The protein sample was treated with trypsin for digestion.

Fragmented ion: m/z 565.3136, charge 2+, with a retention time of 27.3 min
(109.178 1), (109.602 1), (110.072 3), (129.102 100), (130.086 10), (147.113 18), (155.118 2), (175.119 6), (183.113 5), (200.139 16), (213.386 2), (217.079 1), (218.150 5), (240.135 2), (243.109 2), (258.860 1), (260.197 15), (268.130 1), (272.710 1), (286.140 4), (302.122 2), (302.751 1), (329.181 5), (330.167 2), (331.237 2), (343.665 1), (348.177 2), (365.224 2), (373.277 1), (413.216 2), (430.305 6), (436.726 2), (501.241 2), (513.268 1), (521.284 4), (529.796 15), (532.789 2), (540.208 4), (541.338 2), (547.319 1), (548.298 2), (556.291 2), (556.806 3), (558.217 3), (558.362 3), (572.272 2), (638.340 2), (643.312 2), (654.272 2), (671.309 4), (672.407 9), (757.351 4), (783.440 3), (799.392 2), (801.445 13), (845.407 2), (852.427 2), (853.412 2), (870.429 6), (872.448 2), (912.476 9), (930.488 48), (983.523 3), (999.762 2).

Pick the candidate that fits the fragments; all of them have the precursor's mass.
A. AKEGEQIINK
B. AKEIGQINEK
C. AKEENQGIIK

C; AKEENQGIIK. Tally of matched b and y ions: 8 for A, 7 for B and 15 for C.

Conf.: 99%
Assigned peaks:
mz,ion
129.10,y(1)-18
130.09,y(1)-17
147.11,y(1)
183.11,b(2)-17
200.14,b(2)
243.11,int. NQ
260.20,y(2)
329.18,b(3)
373.28,y(3)
413.22,int. NQGI
430.31,y(4)
521.28,y(9)-17^2
529.80,y(9)^2
541.34,y(5)-17
556.81,p-17^2
558.36,y(5)
572.27,b(5)
672.41,y(6)
757.35,b(7)
783.44,y(7)-18
801.45,y(7)
852.43,b(8)-18
853.41,b(8)-17
870.43,b(8)
912.48,y(8)-18
930.49,y(8)
983.52,b(9)